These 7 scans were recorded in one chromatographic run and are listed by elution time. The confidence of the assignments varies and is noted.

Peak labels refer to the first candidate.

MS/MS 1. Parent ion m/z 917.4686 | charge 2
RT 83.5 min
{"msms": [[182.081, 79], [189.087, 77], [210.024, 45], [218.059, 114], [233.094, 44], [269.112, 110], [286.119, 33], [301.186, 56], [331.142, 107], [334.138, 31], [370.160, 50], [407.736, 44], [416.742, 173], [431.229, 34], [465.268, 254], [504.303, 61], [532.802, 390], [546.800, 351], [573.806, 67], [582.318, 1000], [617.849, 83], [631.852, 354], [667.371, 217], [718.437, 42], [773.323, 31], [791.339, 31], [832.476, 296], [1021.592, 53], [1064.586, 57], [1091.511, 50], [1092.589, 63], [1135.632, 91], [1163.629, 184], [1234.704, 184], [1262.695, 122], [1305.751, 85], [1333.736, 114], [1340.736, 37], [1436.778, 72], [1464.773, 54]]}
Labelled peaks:
* 582.318 = b10^2
* 631.852 = b11^2
* 546.800 = b9^2
* 832.476 = b7
* 465.268 = b8^2
* 667.371 = b12^2
* 1234.704 = a11
* 1163.629 = b10
* 1262.695 = b11
* 1333.736 = b12
* 269.112 = y2
* 1135.632 = a10
* 182.081 = y1
* 189.087 = TS internal
* 1436.778 = a13
* 573.806 = b10-17^2
* 1092.589 = b9
* 504.303 = b4
* 1464.773 = b13
* 370.160 = y3
* 233.094 = MT internal
* 718.437 = b6
* 431.229 = PYAV internal
Putative peptide: RLPHLTNPYAVAMTSY (prob. 99%)

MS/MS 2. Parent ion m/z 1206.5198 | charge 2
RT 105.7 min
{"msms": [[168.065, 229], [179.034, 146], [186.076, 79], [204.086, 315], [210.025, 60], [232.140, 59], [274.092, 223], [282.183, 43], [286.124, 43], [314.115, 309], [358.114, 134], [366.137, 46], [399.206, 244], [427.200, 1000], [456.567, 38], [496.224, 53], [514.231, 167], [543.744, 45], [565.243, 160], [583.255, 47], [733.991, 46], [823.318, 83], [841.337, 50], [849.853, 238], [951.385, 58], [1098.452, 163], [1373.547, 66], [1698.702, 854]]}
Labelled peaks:
* 427.200 = b4
* 1698.702 = y16
* 314.115 = b3
* 399.206 = a4
* 849.853 = y16^2
* 514.231 = b5
* 1098.452 = y9
* 823.318 = y7
* 1373.547 = y12
* 232.140 = y2
* 951.385 = y8
* 496.224 = b5-18
* 841.337 = y16-17^2
* 583.255 = b6-18
* 286.124 = a3
Putative peptide: C(pyrocam)AVISSIPGGNSSTFQC(cam)NGMEGR (prob. 40%)

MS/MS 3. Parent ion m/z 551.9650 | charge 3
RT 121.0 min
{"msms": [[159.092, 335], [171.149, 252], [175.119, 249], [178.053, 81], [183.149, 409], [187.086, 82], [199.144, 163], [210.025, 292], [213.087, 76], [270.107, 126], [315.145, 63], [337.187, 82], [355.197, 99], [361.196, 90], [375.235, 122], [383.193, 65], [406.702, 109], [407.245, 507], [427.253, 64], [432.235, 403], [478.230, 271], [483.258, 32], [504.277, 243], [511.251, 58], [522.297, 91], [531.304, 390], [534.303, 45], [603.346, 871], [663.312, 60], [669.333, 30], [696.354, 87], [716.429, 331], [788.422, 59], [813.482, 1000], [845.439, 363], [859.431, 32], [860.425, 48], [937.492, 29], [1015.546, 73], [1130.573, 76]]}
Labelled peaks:
* 432.235 = y3
* 531.304 = y4
* 845.439 = y7
* 159.092 = imm W
* 171.149 = a2
* 175.119 = y1
* 199.144 = b2
* 270.107 = PN(deam)G internal
* 361.196 = y2
* 696.354 = b7
* 1130.573 = y10
* 1015.546 = y9
* 383.193 = PN(deam)GI internal
* 427.253 = b4
* 315.145 = GAW internal
* 663.312 = y12-17^2
* 788.422 = y6
* 511.251 = PN(deam)GIGA internal
* 937.492 = b10
Putative peptide: VVLDPN(deam)GIGAWVAWR (prob. 98%)

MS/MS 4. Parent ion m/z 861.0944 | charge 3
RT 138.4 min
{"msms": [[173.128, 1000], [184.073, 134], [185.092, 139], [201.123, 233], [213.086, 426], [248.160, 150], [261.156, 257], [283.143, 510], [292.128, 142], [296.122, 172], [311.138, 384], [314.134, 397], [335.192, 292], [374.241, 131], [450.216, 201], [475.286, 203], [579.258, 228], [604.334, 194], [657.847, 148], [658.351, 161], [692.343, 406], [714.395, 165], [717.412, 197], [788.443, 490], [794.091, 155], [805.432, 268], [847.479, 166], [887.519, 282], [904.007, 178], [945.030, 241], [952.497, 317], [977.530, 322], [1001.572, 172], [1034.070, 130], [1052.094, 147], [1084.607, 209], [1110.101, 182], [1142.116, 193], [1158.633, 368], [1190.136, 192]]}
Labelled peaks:
* 283.143 = a2
* 788.443 = y7
* 311.138 = b2
* 887.519 = y8
* 261.156 = y2
* 475.286 = y4
* 717.412 = y6
* 604.334 = y5
* 374.241 = y3
Putative peptide: FYLSEGFTVDFTN(deam)TAVAIETINK (prob. 80%) or FYLSEGFTVDFTNTAVAIETINK selected as M+1 (prob. 5%)
A deamidated peptide is hard to tell from a heavier isotope of the unmodified one.

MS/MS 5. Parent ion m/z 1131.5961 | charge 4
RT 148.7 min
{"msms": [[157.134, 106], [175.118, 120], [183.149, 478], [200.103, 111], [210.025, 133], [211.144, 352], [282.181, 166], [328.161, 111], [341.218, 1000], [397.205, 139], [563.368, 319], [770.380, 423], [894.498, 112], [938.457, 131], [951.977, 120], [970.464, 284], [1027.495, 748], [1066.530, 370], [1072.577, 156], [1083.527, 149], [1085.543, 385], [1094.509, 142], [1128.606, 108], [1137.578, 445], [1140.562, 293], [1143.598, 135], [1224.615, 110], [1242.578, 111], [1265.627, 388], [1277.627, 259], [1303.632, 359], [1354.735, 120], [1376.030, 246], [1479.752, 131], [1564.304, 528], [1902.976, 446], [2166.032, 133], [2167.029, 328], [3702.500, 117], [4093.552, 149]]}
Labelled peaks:
* 1902.976 = y16
* 1137.578 = y9
* 1265.627 = y10
* 1066.530 = y8
* 563.368 = y4
* 1376.030 = y36^3
* 282.181 = b3
* 1072.577 = y18^2
* 397.205 = PLAD internal
* 951.977 = y16^2
* 328.161 = QAQ internal
* 1128.606 = b31^3
* 157.134 = a2
Putative peptide: LAPLADNMQAQLKPLAENMQAQLKPLVDNVQAQMEDLFRK selected as M+3 (prob. 25%) or LAPLADNMQAQLKPLAEN(deam)MQAQLKPLVDNVQAQMEDLFRK selected as M+2 (prob. 20%) or LAPLADNMQAQLKPLAENMQAQ(deam)LKPLVDNVQAQMEDLFRK selected as M+2 (prob. 5%) or LAPLADNMQAQLKPLAENMQ(deam)AQLKPLVDNVQAQMEDLFRK selected as M+2 (prob. 5%)
A deamidated peptide is hard to tell from a heavier isotope of the unmodified one.

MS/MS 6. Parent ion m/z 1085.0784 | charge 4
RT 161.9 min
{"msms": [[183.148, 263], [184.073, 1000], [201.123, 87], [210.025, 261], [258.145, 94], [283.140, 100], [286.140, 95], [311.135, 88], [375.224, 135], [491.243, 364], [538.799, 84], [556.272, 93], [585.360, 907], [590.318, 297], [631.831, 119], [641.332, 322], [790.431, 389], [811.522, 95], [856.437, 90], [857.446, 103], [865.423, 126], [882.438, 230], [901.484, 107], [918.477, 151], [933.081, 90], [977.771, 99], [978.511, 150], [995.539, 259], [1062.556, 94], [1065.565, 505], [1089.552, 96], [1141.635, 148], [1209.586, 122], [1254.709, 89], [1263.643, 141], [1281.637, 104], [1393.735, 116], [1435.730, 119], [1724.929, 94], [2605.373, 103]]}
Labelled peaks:
* 585.360 = y5
* 995.539 = b8
* 882.438 = b7
* 978.511 = b8-17
* 1141.635 = y10
* 1263.643 = b11-17
* 375.224 = y3
* 865.423 = b7-17
* 631.831 = b11-18^2
* 1393.735 = b12
* 283.140 = PQG internal
* 286.140 = VAD internal
* 811.522 = y7
* 258.145 = y2-18
* 1254.709 = y11
* 538.799 = b9-18^2
Putative peptide: QLVQHFEIVADIYEPQGIAFLEAYGTFISNELLPLVEK selected as M+3 (prob. 60%)

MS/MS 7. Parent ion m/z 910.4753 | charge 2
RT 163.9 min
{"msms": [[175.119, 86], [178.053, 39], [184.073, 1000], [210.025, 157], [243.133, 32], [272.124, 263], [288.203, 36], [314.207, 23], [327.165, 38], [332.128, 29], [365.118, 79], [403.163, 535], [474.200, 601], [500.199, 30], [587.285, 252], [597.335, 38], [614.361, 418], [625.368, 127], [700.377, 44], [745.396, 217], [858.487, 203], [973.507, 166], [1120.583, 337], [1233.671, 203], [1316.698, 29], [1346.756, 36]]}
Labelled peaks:
* 474.200 = b4
* 403.163 = b3
* 614.361 = y5
* 1120.583 = y9
* 272.124 = b2
* 587.285 = b5
* 745.396 = y6
* 858.487 = y7
* 1233.671 = y10
* 973.507 = y8
* 175.119 = y1
* 700.377 = b6
* 597.335 = y5-17
* 327.165 = PTQ internal
* 1346.756 = y11
* 288.203 = y2
* 332.128 = EMA internal
Putative peptide: (carb)-VEMAILFDLMPTQIR (prob. 90%)

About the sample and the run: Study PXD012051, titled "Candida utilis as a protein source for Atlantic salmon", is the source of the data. The sample was prepared from Salmo salar. Plasma diluted to 40 µg protein, in-solution trypsin digestion, ZipTip C18 cleanup; nanoLC on 50 cm Acclaim PepMap C18 coupled to Q Exactive, DDA top-10 HCD, label-free MS1 quantification with MaxQuant. Recorded for this sample: material: blood plasma. Digestion enzyme: trypsin. The mass spectrometer used for acquisition was Q Exactive.